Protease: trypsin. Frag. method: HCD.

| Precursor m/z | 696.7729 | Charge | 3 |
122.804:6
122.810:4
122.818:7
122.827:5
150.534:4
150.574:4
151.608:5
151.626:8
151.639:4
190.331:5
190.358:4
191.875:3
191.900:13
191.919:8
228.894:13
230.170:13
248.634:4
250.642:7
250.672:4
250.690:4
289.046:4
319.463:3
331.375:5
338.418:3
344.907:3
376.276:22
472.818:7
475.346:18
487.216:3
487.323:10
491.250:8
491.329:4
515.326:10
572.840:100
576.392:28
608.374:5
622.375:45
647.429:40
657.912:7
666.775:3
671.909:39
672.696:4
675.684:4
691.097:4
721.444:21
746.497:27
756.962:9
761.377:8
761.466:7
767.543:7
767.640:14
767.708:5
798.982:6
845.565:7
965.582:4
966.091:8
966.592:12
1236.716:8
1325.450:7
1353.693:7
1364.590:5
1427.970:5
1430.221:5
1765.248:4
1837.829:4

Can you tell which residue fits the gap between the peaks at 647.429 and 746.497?
The distance between the peaks is 99.068, which fits the residue mass of valine (V), 99.068.

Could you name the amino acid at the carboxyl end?
Lysine, i.e. K.

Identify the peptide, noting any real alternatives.
[+229.1629]-K[+229.1629]TGNIGDVVVATVK[+229.1629]
Chance of being right: 0.99
Other possibilities: none in contention

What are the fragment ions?
y1: 376.28
y2: 475.35
y3: 576.39
y4: 647.43
y5: 746.50
y6: 845.57
y7++: 472.82
b6++: 515.33
b7++: 572.84
b8++: 622.38
b9++: 671.91
b10++: 721.44
b11++: 756.96
parent-NH3+++: 691.10
intact tag: 230.17